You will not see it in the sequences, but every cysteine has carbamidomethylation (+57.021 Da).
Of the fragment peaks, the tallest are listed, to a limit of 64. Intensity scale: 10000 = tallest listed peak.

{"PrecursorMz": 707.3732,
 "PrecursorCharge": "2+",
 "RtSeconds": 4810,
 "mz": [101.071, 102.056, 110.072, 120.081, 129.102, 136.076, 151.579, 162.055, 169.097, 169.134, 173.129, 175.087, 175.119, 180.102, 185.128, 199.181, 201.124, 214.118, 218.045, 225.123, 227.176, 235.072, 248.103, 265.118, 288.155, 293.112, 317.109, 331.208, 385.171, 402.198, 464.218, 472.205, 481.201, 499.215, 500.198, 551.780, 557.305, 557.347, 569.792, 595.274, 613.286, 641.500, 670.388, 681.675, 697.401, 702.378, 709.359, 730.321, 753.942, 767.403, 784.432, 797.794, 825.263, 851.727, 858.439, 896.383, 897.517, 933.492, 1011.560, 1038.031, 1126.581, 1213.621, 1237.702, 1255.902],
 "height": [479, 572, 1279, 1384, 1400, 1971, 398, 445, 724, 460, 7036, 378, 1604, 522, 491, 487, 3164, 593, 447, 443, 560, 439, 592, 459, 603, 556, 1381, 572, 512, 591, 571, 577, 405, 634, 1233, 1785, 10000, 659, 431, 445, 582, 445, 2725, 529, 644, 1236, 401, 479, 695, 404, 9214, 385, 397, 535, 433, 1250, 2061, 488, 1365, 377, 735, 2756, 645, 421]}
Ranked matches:
- SLSDNINLPQ[+0.9840]GVR (99%)
Modified residues: deamidation on Q10 | Elemental formula: C59H100N18O22 | Monoisotopic mass: 1412.7260 Da | Explained intensity: 61% | Cleavages seen: 9 of 12 | Species: Homo sapiens | Neutral mass: 1412.732 Da | Stretches of unproven order: S1-L2, P9-Q10, G11-V12
Peak annotations: 173.129: a2 | 175.119: y1 | 201.124: b2 | 288.155: b3 | 317.109: SDN internal | 331.208: y3 | 385.171: b4-H2O | 499.215: b5-H2O | 500.198: b5-NH3 | 557.305: y5 | 613.286: b6-NH3 | 670.388: y6 | 767.403: y7-NH3 | 784.432: y7 | 897.517: y8 | 1011.560: y9 | 1126.581: y10 | 1213.621: y11

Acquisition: The sample was obtained from Homo sapiens. The sample: strain: SH-SY5Y; material: cells; genotype: tetracycline-inducible TrkA expression, induced; treatment: NGF, unstimulated control (SILAC mix); method: Q Exactive, triple SILAC labelling; extract: TrkA interactome pull-down; silac time points: 0, 5, 10 min. The protein sample was treated with trypsin for digestion. Frag. method: HCD.